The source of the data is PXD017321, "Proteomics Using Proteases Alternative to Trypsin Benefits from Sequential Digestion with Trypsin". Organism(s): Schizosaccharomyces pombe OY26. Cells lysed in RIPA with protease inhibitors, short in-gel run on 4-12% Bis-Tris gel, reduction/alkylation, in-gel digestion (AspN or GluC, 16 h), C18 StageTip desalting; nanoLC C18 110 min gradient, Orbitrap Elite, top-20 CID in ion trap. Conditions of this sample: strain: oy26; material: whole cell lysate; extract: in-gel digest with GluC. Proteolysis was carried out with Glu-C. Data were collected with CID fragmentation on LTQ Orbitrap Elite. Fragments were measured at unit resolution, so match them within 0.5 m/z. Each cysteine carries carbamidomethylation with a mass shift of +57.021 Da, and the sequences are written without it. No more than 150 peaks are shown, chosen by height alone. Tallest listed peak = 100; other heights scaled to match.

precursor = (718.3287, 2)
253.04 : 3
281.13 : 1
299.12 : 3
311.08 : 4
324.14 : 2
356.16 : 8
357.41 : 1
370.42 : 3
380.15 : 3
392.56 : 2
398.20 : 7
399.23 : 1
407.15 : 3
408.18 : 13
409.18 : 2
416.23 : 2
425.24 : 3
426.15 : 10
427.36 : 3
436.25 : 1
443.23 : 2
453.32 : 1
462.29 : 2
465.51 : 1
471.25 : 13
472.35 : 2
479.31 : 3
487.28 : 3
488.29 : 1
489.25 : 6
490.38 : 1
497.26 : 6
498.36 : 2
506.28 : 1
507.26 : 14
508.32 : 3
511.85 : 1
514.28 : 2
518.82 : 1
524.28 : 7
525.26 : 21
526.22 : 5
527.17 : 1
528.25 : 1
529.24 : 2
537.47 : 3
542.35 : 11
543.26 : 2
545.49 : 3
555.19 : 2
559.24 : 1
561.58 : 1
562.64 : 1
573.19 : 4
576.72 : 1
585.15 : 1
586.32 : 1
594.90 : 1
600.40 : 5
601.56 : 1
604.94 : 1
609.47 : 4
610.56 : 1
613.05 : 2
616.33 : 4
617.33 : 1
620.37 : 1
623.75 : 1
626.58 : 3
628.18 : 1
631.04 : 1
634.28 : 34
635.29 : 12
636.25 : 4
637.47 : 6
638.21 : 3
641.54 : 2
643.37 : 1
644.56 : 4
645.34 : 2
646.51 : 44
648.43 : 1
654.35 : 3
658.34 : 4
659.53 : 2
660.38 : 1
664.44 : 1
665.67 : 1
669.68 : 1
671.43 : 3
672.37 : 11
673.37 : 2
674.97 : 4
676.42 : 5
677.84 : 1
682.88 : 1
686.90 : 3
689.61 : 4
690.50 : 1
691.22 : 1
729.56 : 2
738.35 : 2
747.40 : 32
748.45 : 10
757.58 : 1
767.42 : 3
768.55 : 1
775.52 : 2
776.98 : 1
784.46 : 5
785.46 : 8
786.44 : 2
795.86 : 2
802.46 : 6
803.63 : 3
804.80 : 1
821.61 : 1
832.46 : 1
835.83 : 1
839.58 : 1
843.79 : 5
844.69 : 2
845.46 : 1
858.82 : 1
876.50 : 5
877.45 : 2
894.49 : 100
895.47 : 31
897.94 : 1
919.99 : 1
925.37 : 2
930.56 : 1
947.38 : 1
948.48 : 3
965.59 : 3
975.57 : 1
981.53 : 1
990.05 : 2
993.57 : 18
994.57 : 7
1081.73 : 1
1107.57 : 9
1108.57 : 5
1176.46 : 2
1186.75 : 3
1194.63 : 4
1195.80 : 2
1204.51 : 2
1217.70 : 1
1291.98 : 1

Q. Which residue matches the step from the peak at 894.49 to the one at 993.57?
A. Delta = 99.08; match: valine (V) (residue mass 99.07).

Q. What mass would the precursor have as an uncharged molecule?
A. Neutral mass = 2 × (m/z − 1.00728) = 1434.643 Da.

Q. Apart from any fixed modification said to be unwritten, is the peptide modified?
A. Nope.

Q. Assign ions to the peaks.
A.
y3 +HAE: 356.16
y4 +D: 471.25
y5 +Y: 634.28
y6 +L: 747.40
y7 +F: 894.49
y8 +V: 993.57
y8++: 497.26
y9 +N: 1107.57
y10 +S: 1194.63
y11++ +P: 646.51
y12++ +G: 674.97
b6: 542.35
b8 +FL: 802.46
b9 +Y: 965.59
y5-H2O: 616.33
y7-H2O: 876.50
b5-H2O: 425.24
b5-NH3: 426.15
b6-H2O: 524.28
b6-NH3: 525.26
b7-H2O: 671.43
b7-NH3: 672.37
b8-H2O: 784.46
b8-NH3: 785.46
b9-NH3: 948.48
y4 iso1: 472.35
b6-NH3 iso1: 526.22
b6 iso1: 543.26
y5-H2O iso1: 617.33
y5 iso1: 635.29
b7-NH3 iso1: 673.37
y6 iso1: 748.45
b8-NH3 iso1: 786.44
b8 iso1: 803.63
y7-H2O iso1: 877.45
y7 iso1: 895.47
y8 iso1: 994.57
y9 iso1: 1108.57
y10 iso1: 1195.80

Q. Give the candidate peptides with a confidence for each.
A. SGPSNVFLYDHAE
Est. probability: 0.99
Close rivals: nothing close